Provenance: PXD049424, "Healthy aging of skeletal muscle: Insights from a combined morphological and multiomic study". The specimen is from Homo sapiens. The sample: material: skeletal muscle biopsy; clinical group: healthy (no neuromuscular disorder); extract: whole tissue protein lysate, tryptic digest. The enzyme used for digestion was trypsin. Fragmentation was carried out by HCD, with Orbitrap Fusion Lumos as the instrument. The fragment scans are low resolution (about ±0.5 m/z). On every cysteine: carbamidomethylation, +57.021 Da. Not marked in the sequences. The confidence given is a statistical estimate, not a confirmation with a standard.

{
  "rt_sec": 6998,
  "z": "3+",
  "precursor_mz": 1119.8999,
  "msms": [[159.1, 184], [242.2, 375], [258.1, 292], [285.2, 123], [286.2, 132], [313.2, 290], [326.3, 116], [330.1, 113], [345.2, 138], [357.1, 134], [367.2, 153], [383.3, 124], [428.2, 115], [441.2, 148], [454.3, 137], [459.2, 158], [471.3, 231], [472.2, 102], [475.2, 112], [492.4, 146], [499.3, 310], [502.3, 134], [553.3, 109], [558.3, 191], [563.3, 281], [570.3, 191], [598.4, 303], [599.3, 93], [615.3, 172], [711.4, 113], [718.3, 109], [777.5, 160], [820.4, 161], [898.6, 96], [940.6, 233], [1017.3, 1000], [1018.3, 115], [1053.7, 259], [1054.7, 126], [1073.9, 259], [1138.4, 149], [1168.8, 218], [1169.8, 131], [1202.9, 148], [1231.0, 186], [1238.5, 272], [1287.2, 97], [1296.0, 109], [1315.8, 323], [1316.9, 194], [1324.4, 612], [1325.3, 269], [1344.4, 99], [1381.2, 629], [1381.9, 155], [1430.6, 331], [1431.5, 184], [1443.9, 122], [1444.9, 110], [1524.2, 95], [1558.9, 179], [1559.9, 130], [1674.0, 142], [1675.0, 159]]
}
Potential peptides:
#1 AGLAWVLGDAEELPFDDDKFDIYTIAFGIR (prob. 99%)
Mods: none
Precursor error: +5.2 ppm
Bond coverage: 22 of 29
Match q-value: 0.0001
Measured neutral mass: 3356.678 Da
Stretches of unproven order: A1-L3, P14-D16, T24-I25, G28-R30
Assigned peaks: 1017.3 = y17++; 1324.4 = y23++; 242.2 = b3; 1430.6 = y25++; 1315.8 = y11; 499.3 = b5; 598.4 = b6; 313.2 = b4; 563.3 = y5; 1238.5 = y21++; 1073.9 = y18++; 1053.7 = y9; 940.6 = y8; 1168.8 = y10; 1316.9 = y11 M+1; 159.1 = imm. W; 1558.9 = y13; 777.5 = y7; 1675.0 = y14 M+1; 1138.4 = y19++; 1202.9 = y20++; 492.4 = y4; 1674.0 = y14; 345.2 = y3; 1169.8 = y10 M+1; 1559.9 = y13 M+1; 1054.7 = y9 M+1; 1443.9 = y12; 711.4 = b7; 1444.9 = y12 M+1; 1296.0 = y22++; 599.3 = b6 M+1